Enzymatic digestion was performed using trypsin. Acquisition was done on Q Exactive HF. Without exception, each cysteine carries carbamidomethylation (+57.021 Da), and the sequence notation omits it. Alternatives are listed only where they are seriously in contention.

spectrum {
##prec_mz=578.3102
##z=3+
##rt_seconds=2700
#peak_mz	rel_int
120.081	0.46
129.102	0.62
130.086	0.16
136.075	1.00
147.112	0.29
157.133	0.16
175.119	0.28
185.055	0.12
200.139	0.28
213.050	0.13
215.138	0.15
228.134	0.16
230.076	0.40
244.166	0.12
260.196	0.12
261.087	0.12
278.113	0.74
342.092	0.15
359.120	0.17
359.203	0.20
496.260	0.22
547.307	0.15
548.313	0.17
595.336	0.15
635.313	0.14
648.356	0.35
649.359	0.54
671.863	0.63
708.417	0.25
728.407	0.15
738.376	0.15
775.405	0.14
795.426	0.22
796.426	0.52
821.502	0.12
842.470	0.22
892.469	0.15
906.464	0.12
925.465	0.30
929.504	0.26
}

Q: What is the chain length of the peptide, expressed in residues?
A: 15 residues.

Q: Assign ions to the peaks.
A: y1 = 175.119, y3 = 359.203, y4 = 496.260, y5 = 595.336, y6 = 708.417, y7 = 821.502, y12^2+ = 671.863, y13^2+ = 728.407, b2 = 278.113, b2-NH3 = 261.087, internal PEASHI = 635.313, imm Y = 136.075

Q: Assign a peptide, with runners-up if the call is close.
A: YNLPEASHIIVHPSR
Assignment confidence: near certain, 99%
Other candidates: none